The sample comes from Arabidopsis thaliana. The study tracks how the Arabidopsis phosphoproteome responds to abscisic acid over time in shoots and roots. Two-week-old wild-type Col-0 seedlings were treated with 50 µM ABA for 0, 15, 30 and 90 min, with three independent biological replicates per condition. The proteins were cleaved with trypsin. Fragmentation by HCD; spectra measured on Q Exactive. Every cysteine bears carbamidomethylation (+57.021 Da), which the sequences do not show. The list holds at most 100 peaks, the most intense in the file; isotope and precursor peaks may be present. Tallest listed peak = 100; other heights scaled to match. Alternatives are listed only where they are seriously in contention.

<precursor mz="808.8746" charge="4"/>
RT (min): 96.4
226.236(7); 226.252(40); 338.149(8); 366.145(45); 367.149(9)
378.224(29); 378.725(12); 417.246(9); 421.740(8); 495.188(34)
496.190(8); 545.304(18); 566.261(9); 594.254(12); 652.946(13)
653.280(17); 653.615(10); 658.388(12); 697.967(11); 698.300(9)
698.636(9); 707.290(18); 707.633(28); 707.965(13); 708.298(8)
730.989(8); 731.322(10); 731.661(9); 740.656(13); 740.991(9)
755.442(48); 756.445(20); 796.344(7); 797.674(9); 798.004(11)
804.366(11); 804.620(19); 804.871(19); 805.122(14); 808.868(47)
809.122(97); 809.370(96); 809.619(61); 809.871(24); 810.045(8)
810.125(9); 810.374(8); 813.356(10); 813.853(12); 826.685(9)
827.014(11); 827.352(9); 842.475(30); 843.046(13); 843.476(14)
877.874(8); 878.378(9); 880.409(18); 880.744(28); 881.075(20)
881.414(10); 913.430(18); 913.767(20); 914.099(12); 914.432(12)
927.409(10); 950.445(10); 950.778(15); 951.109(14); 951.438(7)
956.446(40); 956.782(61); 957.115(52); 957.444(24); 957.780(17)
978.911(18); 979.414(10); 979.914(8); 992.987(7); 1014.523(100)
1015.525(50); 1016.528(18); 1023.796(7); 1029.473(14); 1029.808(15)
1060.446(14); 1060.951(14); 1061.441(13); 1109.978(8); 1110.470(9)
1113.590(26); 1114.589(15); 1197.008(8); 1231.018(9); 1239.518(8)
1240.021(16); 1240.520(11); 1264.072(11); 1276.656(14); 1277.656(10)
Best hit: FW(diox)EVICDEHGIDHTGQYVGDSPLQLER
Conf.: 0.90
Theoretical neutral mass: 3231.4567 Da
Precursor error: +3.9 ppm
Backbone bonds with an ion: 12 of 26
Observed mass: 3231.469 Da
Order not fixed by the main ion series: F1-W2, I5-H9, G10-Q16, G19-D20, L25-R27
Ion assignments: a2 at 338.15; b2 at 366.15; b2 iso1 at 367.15; y6^2 at 378.22; y6^2 iso1 at 378.73; y3 at 417.25; y7^2 at 421.74; b3 at 495.19; b3 iso1 at 496.19; y4 at 545.30; a4 at 566.26; b4 at 594.25; b16^3 at 652.95; b16^3 iso1 at 653.28; b16^3 iso2 at 653.62; y5 at 658.39; y6 at 755.44; y6 iso1 at 756.45; b20^3 at 797.67; b20^3 iso1 at 798.00; precursor-H2O^4 at 804.37; precursor-NH3^4 at 804.62; precursor-NH3^4 iso1 at 804.87; precursor-NH3^4 iso2 at 805.12; precursor^4 at 808.87; precursor^4 iso1 at 809.12; precursor^4 iso2 at 809.37; precursor^4 iso3 at 809.62; b21^3 at 826.69; b21^3 iso1 at 827.01; b21^3 iso2 at 827.35; y7 at 842.48; y7 iso1 at 843.48; y23^3 at 880.41; y23^3 iso1 at 880.74; y23^3 iso2 at 881.08; y23^3 iso3 at 881.41; y24^3 at 913.43; y24^3 iso1 at 913.77; y24^3 iso2 at 914.10; y24^3 iso3 at 914.43; y25^3 at 956.45; y25^3 iso1 at 956.78; y25^3 iso2 at 957.12; y25^3 iso3 at 957.44; b16^2 at 978.91; b16^2 iso1 at 979.41; b16^2 iso2 at 979.91; y18^2 at 992.99; y9 at 1014.52; y9 iso1 at 1015.53; y9 iso2 at 1016.53; b17^2 at 1060.45; b17^2 iso1 at 1060.95; b18^2 at 1109.98; b18^2 iso1 at 1110.47; y10 at 1113.59; y10 iso1 at 1114.59; b21^2 at 1239.52; b21^2 iso1 at 1240.02; b21^2 iso2 at 1240.52; y11 at 1276.66; y11 iso1 at 1277.66